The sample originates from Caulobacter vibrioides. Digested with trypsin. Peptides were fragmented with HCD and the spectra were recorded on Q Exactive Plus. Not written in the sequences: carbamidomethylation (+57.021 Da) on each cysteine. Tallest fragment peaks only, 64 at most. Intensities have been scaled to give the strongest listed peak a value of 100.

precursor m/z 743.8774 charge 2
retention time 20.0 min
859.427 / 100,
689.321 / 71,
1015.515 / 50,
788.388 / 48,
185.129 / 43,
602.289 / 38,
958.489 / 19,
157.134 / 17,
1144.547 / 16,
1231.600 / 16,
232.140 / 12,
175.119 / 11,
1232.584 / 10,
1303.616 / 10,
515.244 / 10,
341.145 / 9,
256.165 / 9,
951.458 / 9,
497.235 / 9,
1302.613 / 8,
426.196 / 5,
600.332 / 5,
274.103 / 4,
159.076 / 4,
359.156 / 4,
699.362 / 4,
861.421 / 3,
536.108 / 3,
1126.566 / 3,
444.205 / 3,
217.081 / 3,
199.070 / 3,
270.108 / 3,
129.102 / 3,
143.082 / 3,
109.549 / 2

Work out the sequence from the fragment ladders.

Precursor: m/z 743.8774; charge: 2+; neutral mass: 1485.740 Da.

The y ladder begins at 19.018 (water plus a proton) and is read from the C-terminus:
y1 175.119: +156.101 = R
y2 232.140: +57.021 = G
y 602.289: +370.149 = an unread stretch
y 689.321: +87.032 = S
y 788.388: +99.067 = V
y 859.427: +71.039 = A
y 958.489: +99.062 = V
y 1015.515: +57.026 = G
y 1144.547: +129.032 = E
y 1302.613: +158.066 = a gap that fits A + S, or G + T (order open)
What remains between the final y ion and the whole peptide (MH+)? 184.13 = a gap that fits A + L/I (order open)

b-ion ladder, read starting at the N-terminus, from a single proton (1.007):
b2 185.129: +184.122 = a gap that fits A + L/I (order open)
b3 256.165: +71.036 = A
b 699.362: +443.197 = an unread stretch
b 1126.566: +427.204 = an unread stretch
Subtracting water and the last b ion from MH+: 342.17 = a gap that fits R + W (order open)

The complement of y 1144.547 lies 87.04 from b 256.165: S
The complement of y 602.289 lies 241.10 from b 1126.566: an unread stretch
The complement of y 232.140 lies 129.05 from b 1126.566: E

The steps fix [gap 184.122]ASEGVAVS[gap 241.10]EGR, where a mass stands for residues that they leave open.

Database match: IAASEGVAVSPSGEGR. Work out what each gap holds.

184.122 = IA (calculated 184.121)
241.10 = PSG (calculated 241.106)
Calculated mass 1485.742 Da; observed 1485.740 Da.

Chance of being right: 99%
Ions assigned:
m/z 859.427: y9
m/z 689.321: y7
m/z 1015.515: y11
m/z 788.388: y8
m/z 185.129: b2
m/z 602.289: y6
m/z 958.489: y10
m/z 157.134: a2
m/z 1144.547: y12
m/z 1231.600: y13
m/z 232.140: y2
m/z 175.119: y1
m/z 1303.616: y14 M+1
m/z 256.165: b3
m/z 1302.613: y14
m/z 274.103: SEG internal
m/z 159.076: AS internal
m/z 359.156: AASE internal
m/z 699.362: b8
m/z 1126.566: b13
m/z 217.081: SE internal
m/z 199.070: SE-H2O internal
m/z 143.082: AA internal